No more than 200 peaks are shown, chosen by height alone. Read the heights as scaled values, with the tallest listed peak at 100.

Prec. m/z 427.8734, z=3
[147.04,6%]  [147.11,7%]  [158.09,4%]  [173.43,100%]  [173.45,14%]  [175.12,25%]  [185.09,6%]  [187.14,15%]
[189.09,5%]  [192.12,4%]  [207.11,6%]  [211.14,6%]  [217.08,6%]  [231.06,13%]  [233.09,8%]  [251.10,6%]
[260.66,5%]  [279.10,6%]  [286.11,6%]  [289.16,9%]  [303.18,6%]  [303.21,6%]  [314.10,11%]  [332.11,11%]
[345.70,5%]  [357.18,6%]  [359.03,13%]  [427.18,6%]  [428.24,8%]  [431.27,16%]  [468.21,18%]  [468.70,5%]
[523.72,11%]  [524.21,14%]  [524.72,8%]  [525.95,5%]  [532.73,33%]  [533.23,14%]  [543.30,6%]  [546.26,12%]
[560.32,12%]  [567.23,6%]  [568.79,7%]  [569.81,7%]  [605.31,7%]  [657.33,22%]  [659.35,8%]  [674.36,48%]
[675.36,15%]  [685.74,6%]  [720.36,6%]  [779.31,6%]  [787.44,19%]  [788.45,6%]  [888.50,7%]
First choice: YDDTINEQRK, probability 0.99
Elemental formula: C53H84N16O21; Monoisotopic mass: 1280.5997 Da; Share of listed intensity explained: 28%; Bonds covered: 8 of 9; Observed mass: 1280.598 Da; Stretches of unproven order: Y1-D2
Interpreted peaks:
| m/z | ion |
|---|---|
| 147.11 | y1 |
| 251.10 | a2 |
| 279.10 | b2 |
| 303.21 | y2 |
| 314.10 | int(DDT-H2O) |
| 332.11 | int(DDT) |
| 357.18 | int(INE) |
| 431.27 | y3 |
| 560.32 | y4 |
| 657.33 | y5-NH3 |
| 674.36 | y5 |
| 787.44 | y6 |
| 788.45 | y6 13C |
| 888.50 | y7 |

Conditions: Sample origin: Clostridioides difficile 630. Recorded for this sample: strain: 630; material: cell lysate; extract: RNA-bait pull-down eluate (streptavidin beads). The peptides result from digestion with trypsin. Note that the data were acquired on Orbitrap Fusion with HCD fragmentation.